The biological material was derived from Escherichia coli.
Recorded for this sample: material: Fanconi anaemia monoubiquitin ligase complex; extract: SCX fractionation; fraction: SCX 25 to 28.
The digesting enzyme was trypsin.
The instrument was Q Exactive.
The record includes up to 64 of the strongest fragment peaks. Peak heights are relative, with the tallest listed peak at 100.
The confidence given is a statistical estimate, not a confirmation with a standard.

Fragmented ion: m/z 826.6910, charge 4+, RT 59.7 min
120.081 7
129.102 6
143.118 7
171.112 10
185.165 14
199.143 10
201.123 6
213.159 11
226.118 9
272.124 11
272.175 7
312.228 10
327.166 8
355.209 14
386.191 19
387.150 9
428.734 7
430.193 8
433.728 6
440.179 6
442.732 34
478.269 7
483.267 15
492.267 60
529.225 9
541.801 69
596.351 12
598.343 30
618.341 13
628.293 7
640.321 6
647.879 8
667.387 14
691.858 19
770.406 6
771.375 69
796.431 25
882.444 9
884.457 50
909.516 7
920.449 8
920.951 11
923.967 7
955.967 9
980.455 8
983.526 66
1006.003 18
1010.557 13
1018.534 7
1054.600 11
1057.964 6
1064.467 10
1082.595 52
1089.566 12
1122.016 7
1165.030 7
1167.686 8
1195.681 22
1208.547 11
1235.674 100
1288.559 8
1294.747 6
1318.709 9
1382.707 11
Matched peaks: 129.102 y(1)-H2O | 143.118 internal-VA-CO | 171.112 internal-VA | 185.165 internal-IV-CO | 199.143 internal-VV | 201.123 y(2)-NH3 | 213.159 internal-IV | 226.118 internal-PQ | 272.124 internal-DGV | 312.228 internal-IVV | 327.166 internal-PQT | 355.209 y(3) | 386.191 b(8)++ | 387.150 internal-DDGV | 433.728 b(9)-H2O++ | 442.732 b(9)++ | 483.267 y(4) | 492.267 b(10)++ | 541.801 b(11)++ | 596.351 y(5) | 598.343 b(12)++ | 618.341 y(11)++ | 647.879 b(13)++ | 667.387 y(6) | 691.858 y(12)++ | 771.375 b(8) | 796.431 y(7) | 884.457 b(9) | 909.516 y(8) | 920.449 y(17)++ | 920.951 y(17)++ 13C | 923.967 y(18)-CH4SO++ | 955.967 y(18)++ | 983.526 b(10) | 1010.557 y(9) | 1054.600 a(11) | 1082.595 b(11) | 1167.686 a(12) | 1195.681 b(12) | 1235.674 y(11) | 1294.747 b(13) | 1318.709 y(12)-CH4SO | 1382.707 y(12)
Assignment: ARGAQATDIVVLVVAADDGVM[Oxidation]PQTIEAIQHAK [secure]
Modified residues: oxidation on M21 | Precursor error: +1.7 ppm | Explained intensity: 84% | Protein match: Translation initiation factor IF-2 (infB, P0A706) | Taxon: Escherichia coli | Neutral mass: 3302.735 Da | Stretches of unproven order: A1-D8, A16-V20, P22-Q23, H30-K32